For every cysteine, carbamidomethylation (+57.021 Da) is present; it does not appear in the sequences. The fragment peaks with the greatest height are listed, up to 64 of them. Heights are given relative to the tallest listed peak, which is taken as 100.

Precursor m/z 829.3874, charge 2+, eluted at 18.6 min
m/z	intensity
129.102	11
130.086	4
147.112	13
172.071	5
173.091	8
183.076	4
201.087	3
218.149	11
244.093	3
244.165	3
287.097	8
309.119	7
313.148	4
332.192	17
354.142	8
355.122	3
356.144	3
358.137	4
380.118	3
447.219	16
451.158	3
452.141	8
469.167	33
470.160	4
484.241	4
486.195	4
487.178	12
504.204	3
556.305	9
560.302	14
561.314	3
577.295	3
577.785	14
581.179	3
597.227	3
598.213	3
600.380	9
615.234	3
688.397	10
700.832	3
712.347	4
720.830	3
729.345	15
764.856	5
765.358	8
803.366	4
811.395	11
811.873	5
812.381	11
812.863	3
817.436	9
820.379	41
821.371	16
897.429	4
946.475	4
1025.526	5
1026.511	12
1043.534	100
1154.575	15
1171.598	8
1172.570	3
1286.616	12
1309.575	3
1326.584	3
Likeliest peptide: EAGNDQPEEKLDNAK, confident, 99%
Molecular formula: C67H108N20O29
Monoisotopic mass: 1656.7591 Da
Error: +0.7 ppm
Bond coverage: 14 of 14
Protein's organism: Nasonia vitripennis
Observed mass: 1656.760 Da
Stretches of unproven order: none
Peak identities: y1-H2O at 129.10; y1-NH3 at 130.09; y1 at 147.11; internal-GN at 172.07; a2 at 173.09; b2-H2O at 183.08; b2 at 201.09; y2 at 218.15; internal-DQ at 244.09; internal-GND at 287.10; y3 at 332.19; b4-H2O at 354.14; b4-NH3 at 355.12; internal-PEE at 356.14; internal-NDQ at 358.14; y4 at 447.22; b5-H2O at 469.17; internal-PEEK at 484.24; b5 at 487.18; y5 at 560.30; y10-H2O++ at 577.30; y10-NH3++ at 577.79; b6-H2O at 597.23; b6-NH3 at 598.21; b6 at 615.23; y6 at 688.40; y12++ at 700.83; internal-PEEKLD at 712.35; y13++ at 729.35; y14++ at 764.86; y14++ 13C at 765.36; y7 at 817.44; parent-H2O++ at 820.38; y8 at 946.48; y9-H2O at 1025.53; y9-NH3 at 1026.51; y9 at 1043.53; y10-NH3 at 1154.58; y10 at 1171.60; y11 at 1286.62; b12 at 1326.58

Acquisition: The sample was taken from Nasonia vitripennis. For digestion, trypsin was used. Analysis was carried out on Q Exactive HF.